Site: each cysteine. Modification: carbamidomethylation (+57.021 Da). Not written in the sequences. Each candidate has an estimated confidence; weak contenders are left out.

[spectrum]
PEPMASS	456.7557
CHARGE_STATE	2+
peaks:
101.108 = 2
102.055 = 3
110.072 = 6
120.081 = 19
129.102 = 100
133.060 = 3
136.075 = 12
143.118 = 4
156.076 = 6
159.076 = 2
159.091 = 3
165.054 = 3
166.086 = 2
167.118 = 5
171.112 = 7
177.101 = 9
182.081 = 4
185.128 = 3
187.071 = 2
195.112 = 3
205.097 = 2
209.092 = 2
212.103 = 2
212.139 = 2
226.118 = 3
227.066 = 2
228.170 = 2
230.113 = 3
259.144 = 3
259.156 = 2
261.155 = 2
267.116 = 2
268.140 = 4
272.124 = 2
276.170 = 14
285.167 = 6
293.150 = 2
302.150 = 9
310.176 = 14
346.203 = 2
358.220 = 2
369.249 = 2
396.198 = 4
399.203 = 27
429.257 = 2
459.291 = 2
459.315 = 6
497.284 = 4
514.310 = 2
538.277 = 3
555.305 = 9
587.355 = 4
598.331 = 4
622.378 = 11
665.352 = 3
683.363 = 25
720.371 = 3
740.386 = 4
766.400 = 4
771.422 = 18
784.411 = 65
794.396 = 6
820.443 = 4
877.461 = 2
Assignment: KTQRPPW
Confidence: 0.99
Modified residues: none | Molecular formula: C42H65N13O10 | Error: -1.0 ppm | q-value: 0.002 | Observed mass: 911.497 Da | Order not fixed by the main ion series: none
Assigned peaks:
  101.108 a1
  159.091 imm W
  205.097 y1
  212.139 b2-H2O
  302.150 y2
  399.203 y3
  497.284 b4-NH3
  514.310 b4
  538.277 y4-NH3
  555.305 y4
  683.363 y5
  766.400 y6-H2O
  784.411 y6

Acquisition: Sampled organism(s): Caenorhabditis elegans. For digestion, chymotrypsin was used.